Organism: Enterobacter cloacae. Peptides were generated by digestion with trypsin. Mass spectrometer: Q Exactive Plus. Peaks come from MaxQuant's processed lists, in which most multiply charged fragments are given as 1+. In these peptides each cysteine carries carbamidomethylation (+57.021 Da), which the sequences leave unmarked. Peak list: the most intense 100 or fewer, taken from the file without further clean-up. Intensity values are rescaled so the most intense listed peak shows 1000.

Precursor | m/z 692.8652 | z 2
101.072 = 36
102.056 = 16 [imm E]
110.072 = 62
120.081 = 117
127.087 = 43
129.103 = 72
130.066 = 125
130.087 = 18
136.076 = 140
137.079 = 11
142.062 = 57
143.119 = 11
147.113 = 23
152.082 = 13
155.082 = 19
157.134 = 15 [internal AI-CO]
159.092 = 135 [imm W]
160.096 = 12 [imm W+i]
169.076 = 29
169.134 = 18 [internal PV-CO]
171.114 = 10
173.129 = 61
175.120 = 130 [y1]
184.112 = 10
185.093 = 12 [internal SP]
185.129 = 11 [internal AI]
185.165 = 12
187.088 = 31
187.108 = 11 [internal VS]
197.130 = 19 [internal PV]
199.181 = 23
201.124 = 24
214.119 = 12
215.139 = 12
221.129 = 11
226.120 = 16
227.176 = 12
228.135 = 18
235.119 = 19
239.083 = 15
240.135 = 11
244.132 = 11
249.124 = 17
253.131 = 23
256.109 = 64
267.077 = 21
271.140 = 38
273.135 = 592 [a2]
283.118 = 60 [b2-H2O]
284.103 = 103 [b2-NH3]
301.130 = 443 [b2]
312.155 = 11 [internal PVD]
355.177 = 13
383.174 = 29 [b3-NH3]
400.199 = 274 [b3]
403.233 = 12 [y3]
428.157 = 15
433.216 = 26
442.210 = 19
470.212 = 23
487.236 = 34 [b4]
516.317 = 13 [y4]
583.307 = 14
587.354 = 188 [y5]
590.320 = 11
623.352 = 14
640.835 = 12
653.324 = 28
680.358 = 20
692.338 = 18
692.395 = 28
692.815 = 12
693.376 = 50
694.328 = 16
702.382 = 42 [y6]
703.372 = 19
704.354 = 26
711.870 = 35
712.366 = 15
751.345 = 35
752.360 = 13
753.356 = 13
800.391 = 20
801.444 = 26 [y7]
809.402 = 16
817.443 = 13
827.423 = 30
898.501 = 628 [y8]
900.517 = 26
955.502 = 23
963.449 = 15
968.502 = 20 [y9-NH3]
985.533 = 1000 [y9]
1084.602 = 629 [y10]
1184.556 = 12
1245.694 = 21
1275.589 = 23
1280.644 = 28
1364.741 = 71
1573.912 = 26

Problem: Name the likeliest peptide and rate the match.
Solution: NWVSPVDAIVER [99%]

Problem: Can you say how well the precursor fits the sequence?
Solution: The calculated m/z equals 692.8646; accordingly, the error equals +0.9 ppm.

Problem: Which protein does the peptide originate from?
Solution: Leucine--tRNA ligase (leuS, A0AB37VEQ7), residues 592 to 603 (not unique: other genes encoding it, 2).

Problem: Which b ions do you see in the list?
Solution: b2, b3 and b4.

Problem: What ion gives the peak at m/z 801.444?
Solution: m/z 801.444 corresponds to y7, i.e. the last 7 residues (VDAIVER), charge 1+.